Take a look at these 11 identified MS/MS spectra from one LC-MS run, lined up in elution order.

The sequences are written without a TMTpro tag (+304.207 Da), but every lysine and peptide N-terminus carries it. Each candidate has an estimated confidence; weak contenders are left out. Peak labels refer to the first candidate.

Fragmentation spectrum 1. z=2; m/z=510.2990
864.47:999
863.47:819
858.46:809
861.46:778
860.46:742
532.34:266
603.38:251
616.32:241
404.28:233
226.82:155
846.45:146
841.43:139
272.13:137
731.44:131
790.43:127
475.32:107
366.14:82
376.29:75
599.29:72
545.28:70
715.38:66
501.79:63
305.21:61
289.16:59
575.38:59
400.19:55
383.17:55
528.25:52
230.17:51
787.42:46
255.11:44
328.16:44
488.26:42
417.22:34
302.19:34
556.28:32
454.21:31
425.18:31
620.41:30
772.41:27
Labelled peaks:
- 272.13: y2-NH3
- 289.16: y2
- 305.21: whole tag
- 328.16: internal AGAQ
- 376.29: a1
- 400.19: y3-NH3
- 404.28: b1
- 417.22: y3
- 475.32: b2
- 488.26: y4
- 501.79: p-NH3(2+)
- 528.25: y5-NH3
- 532.34: b3
- 545.28: y5
- 575.38: a4
- 599.29: y6-NH3
- 603.38: b4
- 616.32: y6
- 731.44: b5
Match: VAGAQNR - secure
Elemental formula: C36[13C]7H75N13[15N]2O13
Precursor error: -1.0 ppm
Bonds covered: 5 of 6
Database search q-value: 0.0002
Taxon: Bdellovibrio bacteriovorus
Order taken from the database: N6-R7

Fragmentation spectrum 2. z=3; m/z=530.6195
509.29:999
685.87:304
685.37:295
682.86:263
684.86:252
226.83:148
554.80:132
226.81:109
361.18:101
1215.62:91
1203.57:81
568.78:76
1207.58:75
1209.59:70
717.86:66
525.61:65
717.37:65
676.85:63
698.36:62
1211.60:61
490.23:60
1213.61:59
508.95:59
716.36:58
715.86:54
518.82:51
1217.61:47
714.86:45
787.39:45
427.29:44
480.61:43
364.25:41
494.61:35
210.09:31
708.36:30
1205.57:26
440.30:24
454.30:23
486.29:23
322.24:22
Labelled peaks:
- 361.18: y3
- 364.25: a1
- 486.29: b3(2+)
- 490.23: y4
- 509.29: p-CH4SO(3+)
Match: SM(+15.99)KEEGER - probable
Elemental formula: C53[13C]14H114N14[15N]4O23S
Precursor error: -0.6 ppm
Bonds covered: 3 of 7
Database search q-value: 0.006
Taxon: Bdellovibrio bacteriovorus
Order taken from the database: S1-K3, G6-R8

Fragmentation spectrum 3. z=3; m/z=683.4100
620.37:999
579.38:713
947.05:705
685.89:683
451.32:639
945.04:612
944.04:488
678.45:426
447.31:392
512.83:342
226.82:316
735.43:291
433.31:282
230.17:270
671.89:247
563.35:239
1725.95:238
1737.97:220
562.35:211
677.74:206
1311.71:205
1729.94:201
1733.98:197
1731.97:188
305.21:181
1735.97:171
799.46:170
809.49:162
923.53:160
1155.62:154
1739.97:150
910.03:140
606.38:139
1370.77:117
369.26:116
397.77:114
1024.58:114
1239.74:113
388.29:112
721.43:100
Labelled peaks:
- 305.21: whole tag
- 369.26: b1(2+)
- 397.77: b2(2+)
- 433.31: y1-H2O
- 447.31: b3(2+)
- 451.32: y1
- 512.83: b4(2+)
- 562.35: y2-NH3
- 563.35: b5(2+)
- 579.38: y2
- 620.37: b6(2+)
- 677.74: p-NH3(3+)
- 678.45: y3
- 685.89: b7(2+)
- 735.43: b8(2+)
- 799.46: b9(2+)
- 809.49: y4
- 923.53: y5
- 1024.58: y6
- 1155.62: y7
- 1239.74: b6
- 1311.71: y9
- 1370.77: b7
Match: KGVMTNMVQK - secure
Elemental formula: C71[13C]21H161N17[15N]6O23S2
Precursor error: -1.1 ppm
Bonds covered: 9 of 9
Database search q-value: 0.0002
Taxon: Bdellovibrio bacteriovorus
Order taken from the database: none

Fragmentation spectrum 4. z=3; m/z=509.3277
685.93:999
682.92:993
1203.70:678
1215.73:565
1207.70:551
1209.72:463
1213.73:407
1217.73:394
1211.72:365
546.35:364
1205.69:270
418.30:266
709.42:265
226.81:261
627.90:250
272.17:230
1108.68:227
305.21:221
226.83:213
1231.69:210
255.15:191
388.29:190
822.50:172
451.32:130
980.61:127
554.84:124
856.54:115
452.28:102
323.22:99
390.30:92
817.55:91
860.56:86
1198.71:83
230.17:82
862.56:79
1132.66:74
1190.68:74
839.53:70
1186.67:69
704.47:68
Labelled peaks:
- 255.15: y2-NH3
- 272.17: y2
- 305.21: whole tag
- 390.30: a1
- 418.30: b1
- 546.35: b2
- 554.84: y6(2+)
- 627.90: b5(2+)
- 704.47: y3
- 709.42: b3
- 817.55: y4
- 822.50: b4
- 980.61: y5
- 1108.68: y6
Match: LQYLKPR - secure
Elemental formula: C59[13C]14H122N14[15N]4O16
Precursor error: -1.6 ppm
Bonds covered: 5 of 6
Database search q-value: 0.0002
Taxon: Bdellovibrio bacteriovorus
Order taken from the database: P6-R7

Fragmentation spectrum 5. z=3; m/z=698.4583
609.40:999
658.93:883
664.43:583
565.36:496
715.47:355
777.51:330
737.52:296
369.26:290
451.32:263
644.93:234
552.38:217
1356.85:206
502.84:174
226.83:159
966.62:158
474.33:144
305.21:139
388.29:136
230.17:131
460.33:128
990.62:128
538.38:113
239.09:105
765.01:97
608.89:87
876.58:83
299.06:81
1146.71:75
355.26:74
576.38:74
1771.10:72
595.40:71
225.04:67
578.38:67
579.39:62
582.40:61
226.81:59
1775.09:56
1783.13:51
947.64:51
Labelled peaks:
- 305.21: whole tag
- 369.26: b1(2+)
- 451.32: y1
- 474.33: b3(2+)
- 502.84: b4(2+)
- 552.38: b5(2+)
- 565.36: y2
- 609.40: b6(2+)
- 658.93: b7(2+)
- 664.43: y3
- 715.47: b8(2+)
- 737.52: b1
- 765.01: b9(2+)
- 777.51: y4
- 876.58: y5
- 947.64: b3
- 990.62: y6
- 1146.71: y8
- 1356.85: y10
Match: KPIGVNVIVNK - secure
Elemental formula: C78[13C]21H172N18[15N]6O23
Precursor error: -1.1 ppm
Bonds covered: 9 of 10
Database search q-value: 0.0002
Taxon: Bdellovibrio bacteriovorus
Order taken from the database: P2-I3

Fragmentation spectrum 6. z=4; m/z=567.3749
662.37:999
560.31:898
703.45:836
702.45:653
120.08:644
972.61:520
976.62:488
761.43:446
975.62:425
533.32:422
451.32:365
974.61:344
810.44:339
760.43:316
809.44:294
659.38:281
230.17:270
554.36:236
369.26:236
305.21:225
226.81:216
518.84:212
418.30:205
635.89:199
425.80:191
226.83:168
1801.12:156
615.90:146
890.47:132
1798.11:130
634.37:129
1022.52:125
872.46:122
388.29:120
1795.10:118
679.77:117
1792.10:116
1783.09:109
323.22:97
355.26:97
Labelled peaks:
- 305.21: whole tag
- 369.26: b1(2+)
- 425.80: b2(2+)
- 451.32: y1
- 518.84: b3(2+)
- 554.36: b4(2+)
- 615.90: y5(2+)
- 635.89: b5(2+)
Match: KLWAYIKK - probable
Elemental formula: C85[13C]28H184N16[15N]8O22
Precursor error: -0.6 ppm
Bonds covered: 6 of 7
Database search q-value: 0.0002
Taxon: Bdellovibrio bacteriovorus
Order taken from the database: I6-K7

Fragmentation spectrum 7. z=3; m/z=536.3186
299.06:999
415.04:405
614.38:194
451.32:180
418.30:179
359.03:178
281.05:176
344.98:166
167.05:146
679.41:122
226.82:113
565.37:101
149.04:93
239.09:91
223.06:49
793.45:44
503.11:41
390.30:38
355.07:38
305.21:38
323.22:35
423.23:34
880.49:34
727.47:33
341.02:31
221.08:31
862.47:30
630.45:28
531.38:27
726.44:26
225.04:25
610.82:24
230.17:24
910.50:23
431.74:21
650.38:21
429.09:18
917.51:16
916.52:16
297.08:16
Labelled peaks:
- 305.21: whole tag
- 390.30: a1
- 418.30: b1
- 451.32: y1
- 565.37: b2
- 614.38: y2
- 679.41: b3
- 727.47: y3
- 793.45: b4
- 862.47: b5-H2O
- 880.49: b5
Match: IFNNSLYK - secure
Elemental formula: C63[13C]14H121N13[15N]4O19
Precursor error: -2.2 ppm
Bonds covered: 7 of 7
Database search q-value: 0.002
Taxon: Bdellovibrio bacteriovorus
Order taken from the database: none

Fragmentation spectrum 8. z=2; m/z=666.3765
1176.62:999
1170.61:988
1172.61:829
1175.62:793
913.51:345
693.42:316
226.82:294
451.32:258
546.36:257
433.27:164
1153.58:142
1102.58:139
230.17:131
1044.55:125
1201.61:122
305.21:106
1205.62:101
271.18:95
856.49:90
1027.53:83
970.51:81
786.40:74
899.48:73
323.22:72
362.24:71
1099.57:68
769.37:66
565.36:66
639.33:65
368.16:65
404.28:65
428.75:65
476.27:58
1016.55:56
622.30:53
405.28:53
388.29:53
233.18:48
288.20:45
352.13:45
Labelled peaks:
- 271.18: y2-NH3
- 288.20: y2
- 305.21: whole tag
- 352.13: internal YGM
- 362.24: b1
- 368.16: internal FYG
- 405.28: a2
- 433.27: b2
- 476.27: y4
- 546.36: b3
- 622.30: y5-NH3
- 639.33: y5
- 693.42: b4
- 769.37: y6-NH3
- 786.40: y6
- 856.49: b5
- 899.48: y7
- 913.51: b6
- 970.51: y8
- 1016.55: a7
- 1044.55: b7
Match: GAIFYGMLR - secure
Elemental formula: C56[13C]7H99N13[15N]2O14S
Precursor error: -0.6 ppm
Bonds covered: 7 of 8
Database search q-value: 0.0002
Taxon: Bdellovibrio bacteriovorus
Order taken from the database: L8-R9

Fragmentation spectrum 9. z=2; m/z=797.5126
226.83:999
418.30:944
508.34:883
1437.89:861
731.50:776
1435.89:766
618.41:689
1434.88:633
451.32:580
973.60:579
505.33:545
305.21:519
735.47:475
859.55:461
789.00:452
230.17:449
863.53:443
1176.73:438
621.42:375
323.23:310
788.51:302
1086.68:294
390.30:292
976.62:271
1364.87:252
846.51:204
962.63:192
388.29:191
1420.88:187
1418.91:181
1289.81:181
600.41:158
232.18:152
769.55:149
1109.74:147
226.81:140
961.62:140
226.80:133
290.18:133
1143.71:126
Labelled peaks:
- 305.21: whole tag
- 390.30: a1
- 418.30: b1
- 451.32: y1
- 505.33: b2
- 508.34: y2
- 600.41: b3-H2O
- 618.41: b3
- 621.42: y3
- 731.50: b4
- 735.47: y4
- 788.51: p-H2O(2+)
- 789.00: p-NH3(2+)
- 859.55: b5
- 863.53: y5
- 973.60: b6
- 976.62: y6
- 1086.68: b7
- 1143.71: b8
- 1176.73: y8
Match: LSLLQNLGK - secure
Elemental formula: C60[13C]14H130N14[15N]4O19
Precursor error: -0.3 ppm
Bonds covered: 8 of 8
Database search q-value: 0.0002
Taxon: Bdellovibrio bacteriovorus
Order taken from the database: none

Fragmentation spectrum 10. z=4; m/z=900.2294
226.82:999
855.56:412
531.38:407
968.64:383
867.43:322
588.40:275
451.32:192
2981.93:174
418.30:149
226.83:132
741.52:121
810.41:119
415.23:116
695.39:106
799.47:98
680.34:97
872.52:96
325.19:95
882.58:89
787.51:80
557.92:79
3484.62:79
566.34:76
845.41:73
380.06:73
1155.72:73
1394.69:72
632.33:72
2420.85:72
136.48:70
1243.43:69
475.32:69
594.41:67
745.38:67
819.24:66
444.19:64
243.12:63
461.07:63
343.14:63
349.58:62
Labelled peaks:
- 325.19: internal PLN
- 343.14: internal NPM
- 415.23: internal IPGF
- 418.30: b1
- 444.19: internal TNPM
- 451.32: y1
- 531.38: b2
- 566.34: y2
- 695.39: y3
- 741.52: b4
- 810.41: y4
- 855.56: b5
- 867.43: y5
- 968.64: b6
- 1394.69: y10
Match: LLPLNIPGFINTTNPMYPSETIGDEDK - probable
Elemental formula: C150[13C]14H259N33[15N]4O50S
Precursor error: -1.3 ppm
Bonds covered: 11 of 26
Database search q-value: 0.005
Taxon: Bdellovibrio bacteriovorus
Order taken from the database: P3-L4, P7-Y17, P18-I22

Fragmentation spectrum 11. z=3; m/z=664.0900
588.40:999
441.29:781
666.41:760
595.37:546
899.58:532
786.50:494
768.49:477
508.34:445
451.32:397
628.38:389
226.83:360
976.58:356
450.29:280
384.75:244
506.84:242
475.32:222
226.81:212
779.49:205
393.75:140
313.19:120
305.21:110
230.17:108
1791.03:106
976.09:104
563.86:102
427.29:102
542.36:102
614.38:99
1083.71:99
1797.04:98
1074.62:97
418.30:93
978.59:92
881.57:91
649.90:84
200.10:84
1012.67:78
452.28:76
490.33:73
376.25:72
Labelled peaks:
- 200.10: internal AQ
- 305.21: whole tag
- 313.19: internal IAQ
- 376.25: b1
- 451.32: y1
- 475.32: b2
- 490.33: y2-H2O
- 508.34: y2
- 588.40: b3
- 595.37: y3
- 666.41: y4
- 768.49: b5-H2O
- 779.49: y5
- 786.50: b5
- 881.57: b6-H2O
- 899.58: b6
- 978.59: y7
- 1012.67: b7
- 1083.71: b8
Match: AVIPTIIAQIASGK - secure
Elemental formula: C79[13C]14H162N18[15N]4O24
Precursor error: -0.1 ppm
Bonds covered: 12 of 13
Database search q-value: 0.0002
Taxon: Bdellovibrio bacteriovorus
Order taken from the database: P4-T5

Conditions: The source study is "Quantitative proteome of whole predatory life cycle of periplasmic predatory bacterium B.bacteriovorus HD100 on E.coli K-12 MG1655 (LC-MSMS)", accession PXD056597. Species sampled: Bdellovibrio bacteriovorus HD100. Experimental condition: strain: HD100 and K-12 MG1655; material: cell pellet; genotype: wild type; medium: Ca/HEPES buffer. Proteolysis: trypsin. Data acquired on Orbitrap Fusion Lumos.